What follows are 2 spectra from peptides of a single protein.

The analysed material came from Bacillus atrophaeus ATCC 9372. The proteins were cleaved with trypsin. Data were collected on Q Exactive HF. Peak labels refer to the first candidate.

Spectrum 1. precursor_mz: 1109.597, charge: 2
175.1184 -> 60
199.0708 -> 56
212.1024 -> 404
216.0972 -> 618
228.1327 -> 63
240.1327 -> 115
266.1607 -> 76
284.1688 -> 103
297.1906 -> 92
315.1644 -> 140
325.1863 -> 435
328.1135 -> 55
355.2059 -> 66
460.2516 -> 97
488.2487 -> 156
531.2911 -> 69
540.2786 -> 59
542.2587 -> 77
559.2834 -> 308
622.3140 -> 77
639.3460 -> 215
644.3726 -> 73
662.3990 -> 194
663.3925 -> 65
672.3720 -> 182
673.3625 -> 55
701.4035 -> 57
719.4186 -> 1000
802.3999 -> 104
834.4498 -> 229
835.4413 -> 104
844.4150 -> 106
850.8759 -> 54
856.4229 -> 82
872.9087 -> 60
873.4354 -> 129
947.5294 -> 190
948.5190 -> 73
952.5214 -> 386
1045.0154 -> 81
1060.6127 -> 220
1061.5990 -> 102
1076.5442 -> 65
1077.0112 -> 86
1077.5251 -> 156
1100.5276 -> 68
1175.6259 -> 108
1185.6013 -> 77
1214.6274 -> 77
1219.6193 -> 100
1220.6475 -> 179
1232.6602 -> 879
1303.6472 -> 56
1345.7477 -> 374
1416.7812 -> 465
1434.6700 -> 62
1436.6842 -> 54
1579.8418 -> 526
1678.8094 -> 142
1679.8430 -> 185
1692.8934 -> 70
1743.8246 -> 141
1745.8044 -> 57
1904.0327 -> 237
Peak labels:
284.17	y_2 +HK
355.21	y_3 +A
662.40	y_6 +PPL
719.42	y_7 +G
834.45	y_8 +D
947.53	y_9 +I
1060.61	y_10 +I
1175.63	y_11 +D
1232.66	y_12 +G
1345.75	y_13 +I
1416.78	y_14 +A
1579.84	y_15 +Y
1904.03	y_18 +PNI
952.52	y_18++
216.10	b_2 +TN
315.16	b_3 +V
639.35	b_6 +PNI
802.40	b_7 +Y
873.44	b_8 +A
266.16	y_2-H2O
199.07	b_2-NH3
622.31	b_6-NH3
856.42	b_8-NH3
212.10	int. PN
228.13	int. NI
325.19	int. PNI
488.25	int. PNIY
559.28	int. PNIYA
672.37	int. PNIYAI
Best candidate: TNVPNIYAIGDIIDGPPLAHK (99%)

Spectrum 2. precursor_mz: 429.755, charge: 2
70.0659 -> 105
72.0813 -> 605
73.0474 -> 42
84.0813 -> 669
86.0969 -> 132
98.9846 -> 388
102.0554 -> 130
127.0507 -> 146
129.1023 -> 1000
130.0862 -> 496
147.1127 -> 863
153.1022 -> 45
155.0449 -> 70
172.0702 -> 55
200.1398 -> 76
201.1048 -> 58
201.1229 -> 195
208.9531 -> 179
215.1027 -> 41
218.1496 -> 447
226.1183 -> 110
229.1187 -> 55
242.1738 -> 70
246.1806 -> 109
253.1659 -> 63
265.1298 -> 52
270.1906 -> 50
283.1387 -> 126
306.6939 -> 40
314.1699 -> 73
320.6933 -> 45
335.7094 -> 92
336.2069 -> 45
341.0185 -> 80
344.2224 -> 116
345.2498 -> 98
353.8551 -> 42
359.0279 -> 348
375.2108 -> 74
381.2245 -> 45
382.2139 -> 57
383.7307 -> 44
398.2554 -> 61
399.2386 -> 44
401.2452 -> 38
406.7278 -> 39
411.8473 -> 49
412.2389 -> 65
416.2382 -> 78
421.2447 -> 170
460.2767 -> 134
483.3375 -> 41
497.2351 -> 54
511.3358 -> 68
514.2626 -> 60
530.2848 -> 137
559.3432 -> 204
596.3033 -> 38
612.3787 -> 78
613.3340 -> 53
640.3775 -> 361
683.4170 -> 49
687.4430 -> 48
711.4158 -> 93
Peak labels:
147.11	y_1 +K
246.18	y_2 +V
345.25	y_3 +V
460.28	y_4 +D
559.34	y_5 +V
687.44	y_6 +K
344.22	y_6++
401.25	y_7++ +N
172.07	b_2 +GN
399.24	b_4 +KV
514.26	b_5 +D
613.33	b_6 +V
129.10	y_1-H2O
130.09	y_1-NH3
335.71	y_6-NH3++
155.04	b_2-NH3
283.14	b_3-NH3
381.22	b_4-H2O
382.21	b_4-NH3
497.24	b_5-NH3
596.30	b_6-NH3
421.24	parent-NH3++
314.17	int. VDV
72.08	imm(V)
84.08	imm(K-NH3)
Best candidate: GNKVDVVK (99%)

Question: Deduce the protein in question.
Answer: Dihydrolipoyl dehydrogenase (BATR1942_05075, A0ABM5LVS4).

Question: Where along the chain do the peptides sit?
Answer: GNKVDVVK (109-116), TNVPNIYAIGDIIDGPPLAHK (305-325).

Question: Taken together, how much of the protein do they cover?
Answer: The coverage comes to 29 of 470 residues, or 6%.